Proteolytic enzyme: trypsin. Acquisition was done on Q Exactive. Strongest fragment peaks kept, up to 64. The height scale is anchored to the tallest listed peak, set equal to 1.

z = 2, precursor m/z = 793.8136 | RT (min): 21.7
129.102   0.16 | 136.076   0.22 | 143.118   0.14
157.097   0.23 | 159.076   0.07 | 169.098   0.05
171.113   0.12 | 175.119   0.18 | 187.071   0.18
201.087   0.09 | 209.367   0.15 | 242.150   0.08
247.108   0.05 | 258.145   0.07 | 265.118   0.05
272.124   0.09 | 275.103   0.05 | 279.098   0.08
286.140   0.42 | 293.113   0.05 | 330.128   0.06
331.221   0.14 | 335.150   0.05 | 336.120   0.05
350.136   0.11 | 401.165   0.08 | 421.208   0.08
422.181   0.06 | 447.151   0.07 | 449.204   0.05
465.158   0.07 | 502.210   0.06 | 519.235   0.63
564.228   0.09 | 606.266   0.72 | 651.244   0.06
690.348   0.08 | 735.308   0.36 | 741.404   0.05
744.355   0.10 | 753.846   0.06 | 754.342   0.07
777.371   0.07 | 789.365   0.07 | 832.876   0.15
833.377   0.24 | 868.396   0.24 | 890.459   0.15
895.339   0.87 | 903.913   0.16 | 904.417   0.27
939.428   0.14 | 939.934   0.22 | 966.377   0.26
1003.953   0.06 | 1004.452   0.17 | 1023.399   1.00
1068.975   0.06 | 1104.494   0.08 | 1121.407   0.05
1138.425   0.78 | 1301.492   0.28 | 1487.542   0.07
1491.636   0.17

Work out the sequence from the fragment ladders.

Neutral precursor mass: 1585.613 Da, from m/z 793.8136 at charge 2+.

y ions read from the C-terminal end; the starting point is water plus a proton (19.018):
y1 175.119: +156.101 = R
y2 335.150: +160.031 = C(+57.02)
y3 422.181: +87.031 = S
y4 519.235: +97.054 = P
y5 606.266: +87.031 = S
y6 735.308: +129.042 = E
y7 895.339: +160.031 = C(+57.02)
y8 966.377: +71.038 = A
y9 1023.399: +57.022 = G
y10 1138.425: +115.026 = D
y11 1301.492: +163.067 = Y
y13 1487.542: +186.050 = a gap that may be A + D, or E + G (this step gives no order)
MH+ minus the last y ion: 99.08 = V

b ions in order from the N-terminus, measured from a proton (1.007):
b? 157.097: +156.090 = a gap that may be R, or G + V (this step gives no order)
b? 286.140: +129.043 = E
b? 449.204: +163.064 = Y
b? 564.228: +115.024 = D

The complement of y 1487.542 lies 57.01 from b 157.097: G

Peptide: VGEYDGAC[+57.0215]ESPSC[+57.0215]R | calculated mass: 1585.614 Da.

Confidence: confident, 99%
Peak identities:
| m/z | ion |
|---|---|
| 129.10 | a2 |
| 136.08 | imm Y |
| 157.10 | b2 |
| 159.08 | internal GE-CO |
| 175.12 | y1 |
| 187.07 | internal GE |
| 258.15 | a3 |
| 265.12 | internal EY-CO |
| 272.12 | internal SPS |
| 275.10 | internal EY-H2O |
| 279.10 | internal YD |
| 286.14 | b3 |
| 293.11 | internal EY |
| 335.15 | y2 |
| 336.12 | internal YDG |
| 350.14 | internal GEY |
| 401.17 | internal ESPS |
| 421.21 | a4 |
| 422.18 | y3 |
| 449.20 | b4 |
| 465.16 | internal GEYD |
| 502.21 | y4-NH3 |
| 519.24 | y4 |
| 564.23 | b5 |
| 606.27 | y5 |
| 651.24 | y11++ |
| 735.31 | y6 |
| 895.34 | y7 |
| 966.38 | y8 |
| 1023.40 | y9 |
| 1121.41 | y10-NH3 |
| 1138.43 | y10 |
| 1301.49 | y11 |
| 1487.54 | y13 |